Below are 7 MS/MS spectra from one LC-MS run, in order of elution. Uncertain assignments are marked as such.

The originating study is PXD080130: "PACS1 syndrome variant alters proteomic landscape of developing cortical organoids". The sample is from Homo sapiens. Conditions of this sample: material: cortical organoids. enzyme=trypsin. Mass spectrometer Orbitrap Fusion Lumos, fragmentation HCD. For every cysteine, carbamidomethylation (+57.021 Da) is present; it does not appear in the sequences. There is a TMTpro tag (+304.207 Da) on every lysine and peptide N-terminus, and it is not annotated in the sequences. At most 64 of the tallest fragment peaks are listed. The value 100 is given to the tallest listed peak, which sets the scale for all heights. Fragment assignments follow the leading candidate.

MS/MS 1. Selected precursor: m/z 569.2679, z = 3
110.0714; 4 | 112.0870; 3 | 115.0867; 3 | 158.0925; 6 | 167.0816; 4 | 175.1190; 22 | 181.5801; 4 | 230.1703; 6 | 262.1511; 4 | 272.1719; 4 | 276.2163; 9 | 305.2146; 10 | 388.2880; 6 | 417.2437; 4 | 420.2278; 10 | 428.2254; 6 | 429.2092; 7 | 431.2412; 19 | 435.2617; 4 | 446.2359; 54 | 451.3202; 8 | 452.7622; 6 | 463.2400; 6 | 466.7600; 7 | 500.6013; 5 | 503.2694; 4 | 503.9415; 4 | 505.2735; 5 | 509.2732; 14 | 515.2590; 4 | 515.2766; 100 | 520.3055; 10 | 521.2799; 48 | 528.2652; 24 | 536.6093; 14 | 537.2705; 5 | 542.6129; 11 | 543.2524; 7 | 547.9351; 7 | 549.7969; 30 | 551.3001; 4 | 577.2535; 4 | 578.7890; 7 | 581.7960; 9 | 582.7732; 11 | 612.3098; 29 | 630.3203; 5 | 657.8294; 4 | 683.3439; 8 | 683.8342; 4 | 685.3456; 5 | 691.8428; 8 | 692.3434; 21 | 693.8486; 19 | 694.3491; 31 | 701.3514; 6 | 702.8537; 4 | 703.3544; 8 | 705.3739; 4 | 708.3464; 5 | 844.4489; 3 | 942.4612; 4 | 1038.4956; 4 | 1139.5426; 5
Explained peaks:
y1 +R: 175.1190
y2 +S: 262.1511
y4 +PS: 446.2359
y10²⁺: 577.2535
b5²⁺: 463.2400
y1-NH3: 158.0925
y4-H2O: 428.2254
y4-NH3: 429.2092
y5-H3PO4: 515.2590
y6-H3PO4: 612.3098
y7-H3PO4: 683.3439
y8-H3PO4²⁺: 420.2278
y10-H3PO4²⁺: 528.2652
y11-H3PO4²⁺: 578.7890
b4-CH4SO: 705.3739
b8-H3PO4²⁺: 581.7960
b9-H3PO4²⁺: 630.3203
p-H3PO4³⁺: 536.6093
p-CH4SO³⁺: 547.9351
imm R-NH3: 112.0870
whole tag: 305.2146
Peptide call: M[Oxidation]TSERAPS[Phospho]PSSR
Reliability: confident, 99%
Bonds covered: 5 of 11
Organism: Homo sapiens
Residues the ladder does not order: M1-T2, S3-R5, A6-S8, P9-S10

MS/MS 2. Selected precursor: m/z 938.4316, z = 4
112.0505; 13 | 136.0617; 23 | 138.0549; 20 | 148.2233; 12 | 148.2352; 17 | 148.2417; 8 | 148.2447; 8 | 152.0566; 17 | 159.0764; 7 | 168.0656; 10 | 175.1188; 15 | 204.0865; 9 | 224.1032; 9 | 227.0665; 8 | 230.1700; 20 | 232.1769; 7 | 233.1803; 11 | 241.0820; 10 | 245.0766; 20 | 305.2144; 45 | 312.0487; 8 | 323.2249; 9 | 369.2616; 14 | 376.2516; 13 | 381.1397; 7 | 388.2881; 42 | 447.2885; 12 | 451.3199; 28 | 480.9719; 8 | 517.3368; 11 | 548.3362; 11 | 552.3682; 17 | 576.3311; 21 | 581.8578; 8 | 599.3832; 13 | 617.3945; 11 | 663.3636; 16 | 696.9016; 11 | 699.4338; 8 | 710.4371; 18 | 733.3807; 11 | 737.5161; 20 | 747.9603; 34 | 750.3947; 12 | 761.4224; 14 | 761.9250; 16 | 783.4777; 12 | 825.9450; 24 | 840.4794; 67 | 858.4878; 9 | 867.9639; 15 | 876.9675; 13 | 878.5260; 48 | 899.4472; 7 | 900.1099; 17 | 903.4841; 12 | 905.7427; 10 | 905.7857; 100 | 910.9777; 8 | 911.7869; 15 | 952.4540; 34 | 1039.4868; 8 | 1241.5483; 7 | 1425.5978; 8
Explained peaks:
y1 +K: 451.3199
y2 +T: 552.3682
y4 +GT: 710.4371
y6 +PA: 878.5260
y8²⁺ +SK: 699.4338
y9²⁺ +P: 747.9603
y10²⁺ +A: 783.4777
b1 +A: 376.2516
b2 +A: 447.2885
b3 +E: 576.3311
b4 +S: 663.3636
b5 +S: 750.3947
b7 +SD: 952.4540
b8 +S: 1039.4868
b10 +SD: 1241.5483
b12-H3PO4: 1425.5978
a3: 548.3362
internal-PSK-H2O: 599.3832
internal-PSK: 617.3945
whole tag: 305.2144
Peptide call: AAESSSDSSDS[Phospho]DSSEDDEAPSKPAGTTK
Reliability: possible, 40%
Close rivals: AAESSSDSSDSDSS[Phospho]EDDEAPSKPAGTTK (unlikely, 30%); AAESSSDSSDSDS[Phospho]SEDDEAPSKPAGTTK (unlikely, 25%); AAESSSDSS[Phospho]DSDSSEDDEAPSKPAGTTK (unlikely, 5%)
Organism: Homo sapiens

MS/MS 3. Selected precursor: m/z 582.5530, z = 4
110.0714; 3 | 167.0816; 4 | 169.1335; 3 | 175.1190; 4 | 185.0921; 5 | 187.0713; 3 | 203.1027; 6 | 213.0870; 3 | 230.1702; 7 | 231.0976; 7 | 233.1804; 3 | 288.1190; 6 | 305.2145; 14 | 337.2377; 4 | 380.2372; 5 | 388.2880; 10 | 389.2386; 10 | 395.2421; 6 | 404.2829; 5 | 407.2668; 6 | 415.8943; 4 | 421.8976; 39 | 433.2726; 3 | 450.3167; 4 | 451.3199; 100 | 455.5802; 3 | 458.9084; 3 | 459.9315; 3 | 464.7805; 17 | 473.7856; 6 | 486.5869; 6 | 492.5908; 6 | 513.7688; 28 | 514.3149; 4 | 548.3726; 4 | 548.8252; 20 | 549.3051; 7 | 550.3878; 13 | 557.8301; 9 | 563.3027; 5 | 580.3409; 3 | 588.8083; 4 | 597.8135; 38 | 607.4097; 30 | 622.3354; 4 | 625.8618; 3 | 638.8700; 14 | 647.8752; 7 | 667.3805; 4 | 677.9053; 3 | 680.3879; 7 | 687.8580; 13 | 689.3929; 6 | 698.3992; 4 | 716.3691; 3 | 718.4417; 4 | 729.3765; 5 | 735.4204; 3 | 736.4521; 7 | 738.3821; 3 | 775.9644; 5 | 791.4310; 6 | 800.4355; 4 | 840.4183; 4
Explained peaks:
y1 +K: 451.3199
y2 +V: 550.3878
y3 +G: 607.4097
y4 +E: 736.4521
b1 +V: 404.2829
b3²⁺ +IR: 337.2377
b6²⁺ +S[Phospho]AD: 513.7688
b7²⁺ +V: 563.3027
y4-H2O: 718.4417
b5-H3PO4²⁺: 407.2668
b6-H3PO4²⁺: 464.7805
b7-H3PO4²⁺: 514.3149
b8-H3PO4²⁺: 597.8135
b13-H3PO4²⁺: 840.4183
internal-TT-H2O: 185.0921
internal-AD: 187.0713
internal-TT: 203.1027
internal-TE-H2O: 213.0870
internal-TE: 231.0976
internal-TEG: 288.1190
whole tag: 305.2145
Peptide call: VIRS[Phospho]ADVS[Phospho]PTTEGVK
Reliability: probable, 90%
Bonds covered: 8 of 14
Organism: Homo sapiens
Residues the ladder does not order: I2-R3, S4-D6, S8-T11

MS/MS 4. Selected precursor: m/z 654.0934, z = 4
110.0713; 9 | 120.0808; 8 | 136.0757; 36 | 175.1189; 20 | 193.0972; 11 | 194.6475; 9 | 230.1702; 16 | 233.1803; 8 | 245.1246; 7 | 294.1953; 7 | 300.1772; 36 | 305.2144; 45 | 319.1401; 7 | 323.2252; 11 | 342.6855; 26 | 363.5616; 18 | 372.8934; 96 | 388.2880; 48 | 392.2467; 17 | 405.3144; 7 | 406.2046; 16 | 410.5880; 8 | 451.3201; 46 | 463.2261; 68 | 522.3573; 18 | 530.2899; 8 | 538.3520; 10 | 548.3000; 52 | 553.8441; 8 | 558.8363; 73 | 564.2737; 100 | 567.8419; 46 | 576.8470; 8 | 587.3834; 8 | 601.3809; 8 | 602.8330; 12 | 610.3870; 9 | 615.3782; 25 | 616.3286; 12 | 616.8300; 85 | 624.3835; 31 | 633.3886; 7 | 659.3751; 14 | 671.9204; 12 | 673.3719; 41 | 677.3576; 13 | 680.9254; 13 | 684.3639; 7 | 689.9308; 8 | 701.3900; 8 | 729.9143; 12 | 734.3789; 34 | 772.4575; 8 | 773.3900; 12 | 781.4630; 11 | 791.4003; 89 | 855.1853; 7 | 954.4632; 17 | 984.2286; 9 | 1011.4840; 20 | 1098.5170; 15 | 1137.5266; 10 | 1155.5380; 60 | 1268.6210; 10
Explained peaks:
y1 +R: 175.1189
y4 +GSS: 406.2046
y5 +G: 463.2261
y6 +T: 564.2737
y7 +L: 677.3576
y8 +G: 734.3789
y9 +G: 791.4003
y10 +Y: 954.4632
y11 +G: 1011.4840
y12 +S: 1098.5170
y13 +G: 1155.5380
y14 +L: 1268.6210
b1 +S: 392.2467
b6²⁺: 616.8300
b7²⁺ +L: 673.3719
b8²⁺ +L: 729.9143
y2-NH3: 245.1246
y9-H2O: 773.3900
y13-H2O: 1137.5266
b3-H3PO4: 548.3000
b6-H3PO4²⁺: 567.8419
b7-H3PO4²⁺: 624.3835
b8-H3PO4²⁺: 680.9254
b11-H3PO4²⁺: 781.4630
internal-PGK: 587.3834
imm Y: 136.0757
whole tag: 305.2144
Peptide call: SSS[Phospho]PGKLLGSGYGGLTGGSSR
Reliability: likely, 65%
Close rivals: SS[Phospho]SPGKLLGSGYGGLTGGSSR (unlikely, 30%)
Organism: Homo sapiens

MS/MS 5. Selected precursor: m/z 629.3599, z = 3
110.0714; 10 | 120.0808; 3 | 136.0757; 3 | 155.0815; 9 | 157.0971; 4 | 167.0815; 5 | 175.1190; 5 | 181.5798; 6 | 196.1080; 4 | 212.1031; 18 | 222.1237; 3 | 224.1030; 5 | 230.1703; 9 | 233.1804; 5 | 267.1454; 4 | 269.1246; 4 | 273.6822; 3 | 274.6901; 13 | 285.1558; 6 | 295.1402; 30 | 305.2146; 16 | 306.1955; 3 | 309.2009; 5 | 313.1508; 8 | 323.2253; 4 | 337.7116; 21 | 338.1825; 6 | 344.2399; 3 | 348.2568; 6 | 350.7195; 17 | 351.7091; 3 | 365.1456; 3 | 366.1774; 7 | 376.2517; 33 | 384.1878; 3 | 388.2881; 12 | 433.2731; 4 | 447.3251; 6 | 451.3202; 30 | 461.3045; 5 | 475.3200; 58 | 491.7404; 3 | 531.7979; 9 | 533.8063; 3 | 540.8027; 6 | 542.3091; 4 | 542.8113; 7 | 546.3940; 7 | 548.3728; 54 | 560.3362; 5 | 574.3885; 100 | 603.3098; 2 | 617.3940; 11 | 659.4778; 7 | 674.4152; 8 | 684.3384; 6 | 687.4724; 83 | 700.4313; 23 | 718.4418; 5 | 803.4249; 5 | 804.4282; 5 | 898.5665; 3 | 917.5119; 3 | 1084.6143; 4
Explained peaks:
y1 +K: 451.3202
y2 +P: 548.3728
y2²⁺: 274.6901
b1 +A: 376.2517
b2 +V: 475.3200
b3 +V: 574.3885
b4 +L: 687.4724
b7 +PGG: 898.5665
y3-H3PO4: 617.3940
y3-H3PO4²⁺: 309.2009
y4-H3PO4: 718.4418
a1: 348.2568
a2: 447.3251
a3: 546.3940
a4: 659.4778
internal-PG: 155.0815
internal-PGG: 212.1031
internal-PGGT: 313.1508
internal-PGGTA: 384.1878
whole tag: 305.2146
Peptide call: AVVLPGGTATS[Phospho]PK
Reliability: confident, 98%
Bonds covered: 7 of 12
Organism: Homo sapiens
Residues the ladder does not order: P5-G7, T8-S11

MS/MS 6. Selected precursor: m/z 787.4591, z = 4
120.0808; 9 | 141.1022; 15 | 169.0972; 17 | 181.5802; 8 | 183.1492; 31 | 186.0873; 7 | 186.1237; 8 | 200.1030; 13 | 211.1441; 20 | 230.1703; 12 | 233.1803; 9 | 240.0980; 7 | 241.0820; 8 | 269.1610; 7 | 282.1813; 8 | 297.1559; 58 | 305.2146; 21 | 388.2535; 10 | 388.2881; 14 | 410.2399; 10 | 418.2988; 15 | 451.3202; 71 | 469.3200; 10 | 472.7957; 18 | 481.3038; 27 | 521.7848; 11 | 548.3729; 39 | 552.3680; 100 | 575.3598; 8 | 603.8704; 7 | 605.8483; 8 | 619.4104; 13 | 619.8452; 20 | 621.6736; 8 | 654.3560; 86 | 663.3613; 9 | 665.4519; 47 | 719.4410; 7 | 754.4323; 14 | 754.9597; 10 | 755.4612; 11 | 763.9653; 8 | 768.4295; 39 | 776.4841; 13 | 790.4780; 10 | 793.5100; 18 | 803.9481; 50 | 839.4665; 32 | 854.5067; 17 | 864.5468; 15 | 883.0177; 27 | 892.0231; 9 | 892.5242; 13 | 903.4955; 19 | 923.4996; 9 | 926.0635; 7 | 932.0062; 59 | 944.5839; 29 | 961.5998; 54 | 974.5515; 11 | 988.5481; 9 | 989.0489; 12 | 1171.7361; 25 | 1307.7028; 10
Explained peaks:
y1 +K: 451.3202
y2 +T: 552.3680
y3 +L: 665.4519
y4 +Q: 793.5100
y5 +A: 864.5468
y6 +P: 961.5998
y6²⁺: 481.3038
y8 +PL: 1171.7361
b1 +L: 418.2988
b6²⁺: 521.7848
b8²⁺ +PV: 619.8452
b9²⁺ +S: 663.3613
b11²⁺ +PL: 768.4295
b12²⁺ +A: 803.9481
b13²⁺ +A: 839.4665
b14²⁺ +Q: 903.4955
b15²⁺ +G: 932.0062
b16²⁺ +I: 988.5481
y4-NH3: 776.4841
y4-H2O²⁺: 388.2535
b6-H3PO4: 944.5839
b6-H3PO4²⁺: 472.7957
b9-H2O: 1307.7028
b9-H2O²⁺: 654.3560
b11-H3PO4²⁺: 719.4410
b12-H3PO4²⁺: 754.9597
b13-H3PO4²⁺: 790.4780
b14-H3PO4²⁺: 854.5067
b15-H3PO4²⁺: 883.0177
b15-NH3²⁺: 923.4996
internal-PA-CO: 141.1022
internal-PA: 169.0972
internal-PL-CO: 183.1492
internal-QG: 186.0873
internal-AQ: 200.1030
internal-PL: 211.1441
internal-PLA: 282.1813
internal-PAQ: 297.1559
internal-LPAQ: 410.2399
whole tag: 305.2146
b12-H3PO4²⁺ M+1: 755.4612
b16²⁺ M+1: 989.0489
Peptide call: LSLTRS[Phospho]PVSPLAAQGIPLPAQLTK
Reliability: possible, 45%
Close rivals: LS[Phospho]LTRSPVSPLAAQGIPLPAQLTK (unlikely, 35%); LSLT[Phospho]RSPVSPLAAQGIPLPAQLTK (unlikely, 15%)
Organism: Homo sapiens

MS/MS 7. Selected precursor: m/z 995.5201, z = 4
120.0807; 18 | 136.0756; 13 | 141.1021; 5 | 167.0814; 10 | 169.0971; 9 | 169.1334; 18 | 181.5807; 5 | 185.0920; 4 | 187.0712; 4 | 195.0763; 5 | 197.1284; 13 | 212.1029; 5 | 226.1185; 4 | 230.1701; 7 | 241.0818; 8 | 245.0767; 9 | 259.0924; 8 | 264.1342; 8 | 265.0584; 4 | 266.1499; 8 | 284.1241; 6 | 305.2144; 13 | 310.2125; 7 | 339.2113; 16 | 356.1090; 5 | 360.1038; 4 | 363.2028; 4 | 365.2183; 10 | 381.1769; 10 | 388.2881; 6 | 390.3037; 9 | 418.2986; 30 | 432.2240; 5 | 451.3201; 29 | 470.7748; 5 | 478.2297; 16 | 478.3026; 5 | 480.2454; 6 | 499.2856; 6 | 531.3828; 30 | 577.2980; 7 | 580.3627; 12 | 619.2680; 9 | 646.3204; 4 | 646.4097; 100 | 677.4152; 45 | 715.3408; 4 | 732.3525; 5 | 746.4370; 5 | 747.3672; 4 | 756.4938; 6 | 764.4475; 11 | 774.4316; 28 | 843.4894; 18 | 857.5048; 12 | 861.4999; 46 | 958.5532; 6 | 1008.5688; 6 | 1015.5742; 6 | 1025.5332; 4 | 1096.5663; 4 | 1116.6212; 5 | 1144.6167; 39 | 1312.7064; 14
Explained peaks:
y1 +K: 451.3201
y2 +E: 580.3627
y3 +P: 677.4152
y3²⁺: 339.2113
y4 +S: 764.4475
y5 +P: 861.4999
y6 +F: 1008.5688
b1 +I: 418.2986
b2 +L: 531.3828
b3 +D: 646.4097
b5 +PN: 857.5048
b6 +T: 958.5532
b7 +G: 1015.5742
b8 +E: 1144.6167
b10 +PA: 1312.7064
y4-H2O: 746.4370
y5-H2O: 843.4894
a1: 390.3037
a8: 1116.6212
internal-PA-CO: 141.1021
internal-PS-H2O: 167.0814
internal-PA: 169.0971
internal-PV-CO: 169.1334
internal-PS: 185.0920
internal-GE: 187.0712
internal-PV: 197.1284
internal-PN: 212.1029
internal-S[Phospho]P: 265.0584
internal-PAP: 266.1499
internal-GEP: 284.1241
internal-PVL: 310.2125
internal-PPPA: 363.2028
internal-PAPV: 365.2183
internal-PPAD: 381.1769
internal-PPPAD: 478.2297
internal-PAPVL: 478.3026
internal-PPADV: 480.2454
internal-PPPADV: 577.2980
imm F: 120.0807
whole tag: 305.2144
Peptide call: ILDPNTGEPAPVLSS[Phospho]PPPADVSTFLAFPSPEK
Reliability: possible, 55%
Close rivals: ILDPNTGEPAPVLS[Phospho]SPPPADVSTFLAFPSPEK (unlikely, 15%); ILDPNTGEPAPVLSSPPPADVS[Phospho]TFLAFPSPEK (unlikely, 10%); ILDPNTGEPAPVLSSPPPADVST[Phospho]FLAFPSPEK (unlikely, 5%)
Organism: Homo sapiens